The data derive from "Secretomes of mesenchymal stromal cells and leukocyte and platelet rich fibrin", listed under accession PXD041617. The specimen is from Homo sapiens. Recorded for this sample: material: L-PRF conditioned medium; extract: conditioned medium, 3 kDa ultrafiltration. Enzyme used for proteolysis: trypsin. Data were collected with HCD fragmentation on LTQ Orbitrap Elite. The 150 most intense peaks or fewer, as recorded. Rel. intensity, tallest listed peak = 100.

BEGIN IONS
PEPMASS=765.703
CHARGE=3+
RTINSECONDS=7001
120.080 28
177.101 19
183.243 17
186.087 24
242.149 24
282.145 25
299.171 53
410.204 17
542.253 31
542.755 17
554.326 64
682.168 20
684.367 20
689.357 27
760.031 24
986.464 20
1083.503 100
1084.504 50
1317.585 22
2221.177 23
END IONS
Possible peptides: {"QGLQLGFSFSFPC[Carbamidomethyl]HQTGLDR": 0.90}
Mods: carbamidomethylation on C13
Share of listed intensity explained: 71%
Backbone bonds with an ion: 5 of 19
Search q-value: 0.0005
Taxon: Homo sapiens
Residues whose order the peaks leave open: Q1-G2, Q4-F9, S10-F11, P12-H14, Q15-R20
Fragment annotation:
y9+	1083.50
b3+	299.17
y9+ 13C	1084.50
y9++	542.25
Imm-F	120.08
y6+	689.36
b3-NH3+	282.15
internal-LQ	242.15
precursor-NH3+++	760.03
b2+	186.09
y11+	1317.59
y9++ 13C	542.76
b4-NH3+	410.20